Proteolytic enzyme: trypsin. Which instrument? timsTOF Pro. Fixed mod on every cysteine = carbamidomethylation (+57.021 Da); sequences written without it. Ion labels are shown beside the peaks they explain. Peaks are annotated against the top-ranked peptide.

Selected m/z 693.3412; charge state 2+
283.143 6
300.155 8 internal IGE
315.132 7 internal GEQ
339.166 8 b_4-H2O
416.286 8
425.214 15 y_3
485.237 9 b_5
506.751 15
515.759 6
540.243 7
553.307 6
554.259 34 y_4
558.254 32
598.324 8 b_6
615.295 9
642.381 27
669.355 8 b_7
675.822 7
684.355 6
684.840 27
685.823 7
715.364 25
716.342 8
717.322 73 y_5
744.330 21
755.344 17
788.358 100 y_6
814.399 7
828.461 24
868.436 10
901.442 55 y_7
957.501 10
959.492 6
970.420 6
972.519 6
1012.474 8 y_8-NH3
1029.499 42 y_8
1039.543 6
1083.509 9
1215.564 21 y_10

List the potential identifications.
GIGEQLAYEYSR
Est. probability: 99%
Competing matches: -

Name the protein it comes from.
Uncharacterized protein (EDS130_LOCUS41082, A0A815WEE9, Adineta ricciae), residues 49 to 60; number of other genes with the same peptide: 9.

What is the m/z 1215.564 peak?
Peak m/z 1215.564 -> y_10: the last 10 residues (GEQLAYEYSR), charge 1+.